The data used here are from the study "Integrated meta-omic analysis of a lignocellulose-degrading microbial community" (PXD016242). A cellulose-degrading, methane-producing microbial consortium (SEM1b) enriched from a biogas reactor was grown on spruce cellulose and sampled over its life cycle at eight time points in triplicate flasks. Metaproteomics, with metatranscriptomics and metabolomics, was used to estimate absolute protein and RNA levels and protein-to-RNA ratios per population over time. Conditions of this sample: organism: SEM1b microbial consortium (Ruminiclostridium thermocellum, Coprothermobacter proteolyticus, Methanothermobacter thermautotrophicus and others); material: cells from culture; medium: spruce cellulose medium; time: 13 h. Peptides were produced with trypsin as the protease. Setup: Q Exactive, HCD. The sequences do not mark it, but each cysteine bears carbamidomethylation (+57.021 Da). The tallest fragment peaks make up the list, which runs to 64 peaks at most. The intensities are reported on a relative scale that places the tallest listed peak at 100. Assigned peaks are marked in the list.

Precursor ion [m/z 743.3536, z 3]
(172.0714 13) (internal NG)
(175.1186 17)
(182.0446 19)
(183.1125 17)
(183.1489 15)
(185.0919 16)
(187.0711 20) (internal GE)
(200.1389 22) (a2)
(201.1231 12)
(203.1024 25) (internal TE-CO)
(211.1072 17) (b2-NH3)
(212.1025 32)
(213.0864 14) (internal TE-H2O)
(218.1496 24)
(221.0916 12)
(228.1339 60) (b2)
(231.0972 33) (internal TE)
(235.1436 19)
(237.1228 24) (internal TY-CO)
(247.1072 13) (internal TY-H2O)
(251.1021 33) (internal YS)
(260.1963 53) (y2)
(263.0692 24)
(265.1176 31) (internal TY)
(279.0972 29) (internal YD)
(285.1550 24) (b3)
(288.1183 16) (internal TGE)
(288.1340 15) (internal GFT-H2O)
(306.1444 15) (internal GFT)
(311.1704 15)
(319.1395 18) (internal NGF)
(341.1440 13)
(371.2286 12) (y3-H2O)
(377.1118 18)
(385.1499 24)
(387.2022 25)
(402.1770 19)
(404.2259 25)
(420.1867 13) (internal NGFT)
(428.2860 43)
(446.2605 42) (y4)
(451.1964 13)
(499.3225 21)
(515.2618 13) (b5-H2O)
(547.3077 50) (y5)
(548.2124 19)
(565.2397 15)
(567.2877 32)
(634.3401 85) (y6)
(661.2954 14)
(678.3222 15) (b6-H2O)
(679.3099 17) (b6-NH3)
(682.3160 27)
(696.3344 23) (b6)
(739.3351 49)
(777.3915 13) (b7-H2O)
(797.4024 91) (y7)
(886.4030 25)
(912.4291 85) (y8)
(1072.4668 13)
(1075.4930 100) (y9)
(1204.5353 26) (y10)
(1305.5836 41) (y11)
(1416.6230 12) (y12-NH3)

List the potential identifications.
{"INGFTYVQTEYDYSTGELK": "99%"}

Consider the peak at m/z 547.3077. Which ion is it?
The peak at m/z 547.3077 is assigned to y5, which represents the last 5 residues (TGELK), charge 1+.

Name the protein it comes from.
GGGtGRT protein (Cthe_1767, A3DGA9, Acetivibrio thermocellus), residues 167 to 185.

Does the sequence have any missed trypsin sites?
No.

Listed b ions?
b2, b3 and b6.